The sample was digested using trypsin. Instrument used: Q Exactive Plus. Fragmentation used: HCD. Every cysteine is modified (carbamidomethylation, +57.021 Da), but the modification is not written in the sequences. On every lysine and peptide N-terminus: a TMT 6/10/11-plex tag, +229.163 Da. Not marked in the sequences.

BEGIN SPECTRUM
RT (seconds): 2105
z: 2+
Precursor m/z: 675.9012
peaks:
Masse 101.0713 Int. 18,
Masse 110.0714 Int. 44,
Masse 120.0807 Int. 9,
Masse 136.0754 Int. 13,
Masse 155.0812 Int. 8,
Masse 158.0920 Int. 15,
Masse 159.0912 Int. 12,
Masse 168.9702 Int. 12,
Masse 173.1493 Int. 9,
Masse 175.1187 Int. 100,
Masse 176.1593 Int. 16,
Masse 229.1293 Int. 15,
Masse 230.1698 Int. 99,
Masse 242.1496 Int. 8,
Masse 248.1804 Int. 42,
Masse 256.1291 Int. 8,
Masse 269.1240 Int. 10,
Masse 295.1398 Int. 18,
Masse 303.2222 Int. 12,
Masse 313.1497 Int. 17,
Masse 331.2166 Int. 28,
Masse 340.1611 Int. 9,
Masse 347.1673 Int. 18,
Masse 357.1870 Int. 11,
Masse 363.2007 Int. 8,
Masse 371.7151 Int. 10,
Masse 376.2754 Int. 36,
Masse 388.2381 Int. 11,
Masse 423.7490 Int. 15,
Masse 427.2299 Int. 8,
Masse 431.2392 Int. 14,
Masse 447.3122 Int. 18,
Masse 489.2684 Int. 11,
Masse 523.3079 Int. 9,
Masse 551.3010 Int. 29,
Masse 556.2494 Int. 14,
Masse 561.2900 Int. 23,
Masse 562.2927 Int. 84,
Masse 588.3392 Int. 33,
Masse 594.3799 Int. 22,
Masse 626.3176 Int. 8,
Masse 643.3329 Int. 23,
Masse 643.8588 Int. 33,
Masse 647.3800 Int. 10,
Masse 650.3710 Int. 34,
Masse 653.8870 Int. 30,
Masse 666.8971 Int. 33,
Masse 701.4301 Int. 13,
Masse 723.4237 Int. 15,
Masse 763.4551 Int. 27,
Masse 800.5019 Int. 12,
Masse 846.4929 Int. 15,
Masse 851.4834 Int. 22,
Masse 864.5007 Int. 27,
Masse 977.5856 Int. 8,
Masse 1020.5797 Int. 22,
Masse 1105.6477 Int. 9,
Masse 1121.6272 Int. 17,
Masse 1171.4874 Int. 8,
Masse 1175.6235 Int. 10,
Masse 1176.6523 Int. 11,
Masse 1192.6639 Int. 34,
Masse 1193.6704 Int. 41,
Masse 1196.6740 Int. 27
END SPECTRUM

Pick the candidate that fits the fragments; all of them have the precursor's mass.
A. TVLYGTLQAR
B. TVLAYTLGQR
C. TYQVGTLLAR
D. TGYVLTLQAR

The answer is D. The b and y ions that match come to 8 for A, 3 for B, 4 for C and 13 for D.

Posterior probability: 0.99
Assignments:
imm(Q) 101.0713
imm(Y) 136.0754
y1-NH3 158.0920
y1 175.1187
y2-NH3 229.1293
whole tag 230.1698
a1 303.2222
b1 331.2166
y3-NH3 357.1870
b2 388.2381
a3 523.3079
b3 551.3010
y5 588.3392
b4 650.3710
prec-H2O 2+ 666.8971
y6 701.4301
b5 763.4551
y7 800.5019
b6-H2O 846.4929
b6 864.5007
b7 977.5856
y9 1020.5797
b8 1105.6477